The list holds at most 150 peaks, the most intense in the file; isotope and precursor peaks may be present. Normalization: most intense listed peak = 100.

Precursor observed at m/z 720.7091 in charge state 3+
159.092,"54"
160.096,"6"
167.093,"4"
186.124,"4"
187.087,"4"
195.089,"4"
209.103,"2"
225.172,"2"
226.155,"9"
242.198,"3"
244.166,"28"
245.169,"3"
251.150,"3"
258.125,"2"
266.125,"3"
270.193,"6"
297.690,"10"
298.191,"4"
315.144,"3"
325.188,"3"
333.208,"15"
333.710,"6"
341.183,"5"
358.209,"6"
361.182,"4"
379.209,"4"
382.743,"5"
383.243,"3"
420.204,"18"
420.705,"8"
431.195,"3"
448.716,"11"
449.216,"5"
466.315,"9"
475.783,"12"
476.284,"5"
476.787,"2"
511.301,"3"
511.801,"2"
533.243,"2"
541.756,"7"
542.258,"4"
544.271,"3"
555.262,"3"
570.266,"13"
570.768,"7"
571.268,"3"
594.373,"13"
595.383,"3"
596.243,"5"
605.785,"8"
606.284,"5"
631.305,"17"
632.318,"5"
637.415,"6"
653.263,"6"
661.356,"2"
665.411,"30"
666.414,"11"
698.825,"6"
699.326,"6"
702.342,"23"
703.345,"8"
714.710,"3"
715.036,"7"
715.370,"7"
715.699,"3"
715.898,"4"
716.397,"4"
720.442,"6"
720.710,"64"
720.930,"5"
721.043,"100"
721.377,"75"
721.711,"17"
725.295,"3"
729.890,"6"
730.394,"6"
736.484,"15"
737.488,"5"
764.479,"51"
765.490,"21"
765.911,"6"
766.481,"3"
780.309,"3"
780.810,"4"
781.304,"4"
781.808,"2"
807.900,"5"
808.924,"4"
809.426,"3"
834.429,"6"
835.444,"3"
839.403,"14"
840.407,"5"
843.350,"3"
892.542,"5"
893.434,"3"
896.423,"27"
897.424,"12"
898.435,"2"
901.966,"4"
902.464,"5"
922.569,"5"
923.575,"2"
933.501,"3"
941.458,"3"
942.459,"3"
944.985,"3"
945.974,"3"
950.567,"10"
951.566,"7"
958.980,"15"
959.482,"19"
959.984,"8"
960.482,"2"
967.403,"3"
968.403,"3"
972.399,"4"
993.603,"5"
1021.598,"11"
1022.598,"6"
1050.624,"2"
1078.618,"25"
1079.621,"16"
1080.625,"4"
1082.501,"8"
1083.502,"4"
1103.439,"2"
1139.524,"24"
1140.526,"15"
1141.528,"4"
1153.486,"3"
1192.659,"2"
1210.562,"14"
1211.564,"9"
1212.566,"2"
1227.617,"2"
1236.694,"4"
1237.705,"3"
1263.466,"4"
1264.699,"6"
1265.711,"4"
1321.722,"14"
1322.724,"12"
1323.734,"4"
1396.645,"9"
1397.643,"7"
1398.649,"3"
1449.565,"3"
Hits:
* RIPVQAVWAGWGHASE(cam)NPK, strong, 90%
Modified residues: carbamidomethylation on E16
Chemical formula: C98H146N30O26
Explained intensity: 87%
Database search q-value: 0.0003
Measured neutral mass: 2159.105 Da
Stretches of unproven order: R1-I2, P3-V4, P18-K19
Peak labels: 244.166 [y2]; 358.209 [y3]; 544.271 [y4]; 631.305 [y5]; 702.342 [y6]; 839.403 [y7]; 420.204 [y7^2+]; 896.423 [y8]; 448.716 [y8^2+]; 1082.501 [y9]; 541.756 [y9^2+]; 1139.524 [y10]; 570.266 [y10^2+]; 1210.562 [y11]; 605.785 [y11^2+]; 1396.645 [y12]; 698.825 [y12^2+]; 945.974 [y17^2+]; 270.193 [b2]; 466.315 [b4]; 594.373 [b5]; 297.690 [b5^2+]; 665.411 [b6]; 333.208 [b6^2+]; 764.479 [b7]; 382.743 [b7^2+]; 950.567 [b8]; 475.783 [b8^2+]; 1021.598 [b9]; 511.301 [b9^2+]; 1078.618 [b10]; 1264.699 [b11]; 1321.722 [b12]; 729.890 [b13^2+]; 808.924 [b15^2+]; 901.966 [b16^2+]; 958.980 [b17^2+]; 226.155 [y2-H2O]; 341.183 [y3-NH3]; 533.243 [y9-NH3^2+]; 242.198 [a2]; 637.415 [a6]; 736.484 [a7]; 922.569 [a8]; 993.603 [a9]; 1050.624 [a10]; 1236.694 [a11]; 714.710 [precursor-H2O^3+]; 715.036 [precursor-NH3^3+]; 720.710 [precursor^3+]; 167.093 [int(GH-CO)]; 195.089 [int(GH)]; 209.103 [int(HA)]; 258.125 [int(WA)]; 266.125 [int(GHA)]; 315.144 [int(WAG)]; 325.188 [int(PVQ)]; 159.092 [imm(W)]; 160.096 [imm(W) isotope]; 245.169 [y2 isotope]; 298.191 [b5^2+ isotope]; 333.710 [b6^2+ isotope]; 383.243 [b7^2+ isotope]; 420.705 [y7^2+ isotope]; 449.216 [y8^2+ isotope]; 476.284 [b8^2+ isotope]; 476.787 [b8^2+ 2nd isotope]; 511.801 [b9^2+ isotope]; 542.258 [y9^2+ isotope]; 570.768 [y10^2+ isotope]; 571.268 [y10^2+ 2nd isotope]; 606.284 [y11^2+ isotope]; 666.414 [b6 isotope]; 699.326 [y12^2+ isotope]; 703.345 [y6 isotope]; 715.370 [precursor-NH3^3+ isotope]; 715.699 [precursor-NH3^3+ 2nd isotope]; 721.043 [precursor^3+ isotope]; 721.377 [precursor^3+ 2nd isotope]; 721.711 [precursor^3+ 3rd isotope]; 730.394 [b13^2+ isotope]; 737.488 [a7 isotope]; 809.426 [b15^2+ isotope]; 840.407 [y7 isotope]; 897.424 [y8 isotope]; 898.435 [y8 2nd isotope]; 902.464 [b16^2+ isotope]; 923.575 [a8 isotope]; 951.566 [b8 isotope]; 959.482 [b17^2+ isotope]; 959.984 [b17^2+ 2nd isotope]; 960.482 [b17^2+ 3rd isotope]; 1022.598 [b9 isotope]; 1079.621 [b10 isotope]; 1080.625 [b10 2nd isotope]; 1083.502 [y9 isotope]; 1140.526 [y10 isotope]; 1141.528 [y10 2nd isotope]; 1211.564 [y11 isotope]; 1212.566 [y11 2nd isotope]; 1237.705 [a11 isotope]; 1265.711 [b11 isotope]; 1322.724 [b12 isotope]; 1323.734 [b12 2nd isotope]; 1397.643 [y12 isotope]; 1398.649 [y12 2nd isotope]

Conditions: The sample was obtained from Homo sapiens. Conditions of this sample: strain: HepG2; material: cells; genotype: overexpression of Flag/SBP-tagged PHF2; extract: streptavidin affinity pull-down; treatment: bait: Flag/SBP-PHF2. Digestion of the proteins employed trypsin. The mass spectrometer used was Q Exactive, with HCD as the fragmentation method.